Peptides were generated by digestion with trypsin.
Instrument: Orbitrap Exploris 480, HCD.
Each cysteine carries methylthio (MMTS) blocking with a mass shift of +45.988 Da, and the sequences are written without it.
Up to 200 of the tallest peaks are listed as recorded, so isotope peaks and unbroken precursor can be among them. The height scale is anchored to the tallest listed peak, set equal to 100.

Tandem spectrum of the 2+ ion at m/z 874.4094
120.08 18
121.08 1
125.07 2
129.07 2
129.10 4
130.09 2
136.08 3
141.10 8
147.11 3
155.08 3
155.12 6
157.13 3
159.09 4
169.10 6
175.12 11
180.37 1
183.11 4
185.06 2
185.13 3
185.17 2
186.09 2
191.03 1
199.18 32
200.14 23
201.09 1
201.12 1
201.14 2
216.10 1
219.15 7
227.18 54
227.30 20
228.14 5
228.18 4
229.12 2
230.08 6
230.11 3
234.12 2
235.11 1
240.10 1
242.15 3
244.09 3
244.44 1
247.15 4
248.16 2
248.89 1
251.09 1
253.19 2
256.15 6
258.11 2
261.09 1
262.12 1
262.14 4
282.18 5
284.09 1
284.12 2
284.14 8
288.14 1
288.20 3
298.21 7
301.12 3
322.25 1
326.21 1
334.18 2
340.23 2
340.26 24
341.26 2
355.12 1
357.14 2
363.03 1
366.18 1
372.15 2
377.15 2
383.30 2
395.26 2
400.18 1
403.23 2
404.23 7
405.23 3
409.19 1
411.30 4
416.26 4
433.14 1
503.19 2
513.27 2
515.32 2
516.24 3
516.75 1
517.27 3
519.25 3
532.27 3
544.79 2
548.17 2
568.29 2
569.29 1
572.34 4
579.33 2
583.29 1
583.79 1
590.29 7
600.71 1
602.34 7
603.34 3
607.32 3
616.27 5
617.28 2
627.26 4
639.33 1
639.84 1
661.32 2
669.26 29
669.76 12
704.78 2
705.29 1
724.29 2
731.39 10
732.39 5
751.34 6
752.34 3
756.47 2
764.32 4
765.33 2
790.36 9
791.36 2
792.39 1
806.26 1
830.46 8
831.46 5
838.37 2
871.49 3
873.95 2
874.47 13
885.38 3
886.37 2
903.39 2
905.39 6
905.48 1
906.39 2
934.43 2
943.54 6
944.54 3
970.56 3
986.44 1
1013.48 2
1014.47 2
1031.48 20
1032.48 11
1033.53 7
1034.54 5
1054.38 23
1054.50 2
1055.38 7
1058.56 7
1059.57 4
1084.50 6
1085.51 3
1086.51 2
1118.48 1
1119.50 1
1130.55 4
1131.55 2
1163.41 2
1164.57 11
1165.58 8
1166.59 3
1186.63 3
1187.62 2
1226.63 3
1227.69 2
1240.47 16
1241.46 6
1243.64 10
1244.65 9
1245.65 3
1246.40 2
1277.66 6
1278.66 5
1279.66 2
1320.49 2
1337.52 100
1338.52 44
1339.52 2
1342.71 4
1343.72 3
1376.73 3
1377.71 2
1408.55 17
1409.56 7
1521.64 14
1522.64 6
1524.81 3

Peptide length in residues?
Its length is 14 residues.

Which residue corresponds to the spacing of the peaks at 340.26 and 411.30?
That is a gap of 71.04, so it matches alanine (A) (residue mass 71.04).

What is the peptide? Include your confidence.
LILAPWCDEEEVER (confident, 99%)

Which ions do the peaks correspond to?
141.10 (internal AP-CO), 157.13 (internal LA-CO), 159.09 (imm W), 169.10 (internal AP), 175.12 (y(1)+), 185.13 (internal LA), 199.18 (a(2)+), 201.12 (internal EV-CO), 227.18 (b(2)+), 228.18 (b(2)+ M+1), 229.12 (internal EV), 256.15 (internal PW-CO), 282.18 (internal LAP), 284.14 (internal PW), 298.21 (internal ILA), 322.25 (b(3)-H2O+), 340.26 (b(3)+), 341.26 (b(3)+ M+1), 383.30 (a(4)+), 395.26 (internal ILAP), 403.23 (y(3)+), 411.30 (b(4)+), 433.14 (internal PWC), 532.27 (y(4)+), 548.17 (internal PWCD), 661.32 (y(5)+), 669.26 (y(10)++), 669.76 (y(10)++ M+1), 704.78 (y(11)++), 705.29 (y(11)++ M+1), 790.36 (y(6)+), 791.36 (y(6)+ M+1), 905.39 (y(7)+), 906.39 (y(7)+ M+1), 1054.38 (y(8)+), 1055.38 (y(8)+ M+1), 1240.47 (y(9)+), 1241.46 (y(9)+ M+1), 1320.49 (y(10)-NH3+), 1337.52 (y(10)+), 1338.52 (y(10)+ M+1), 1339.52 (y(10)+ M+2), 1408.55 (y(11)+), 1409.56 (y(11)+ M+1), 1521.64 (y(12)+), 1522.64 (y(12)+ M+1)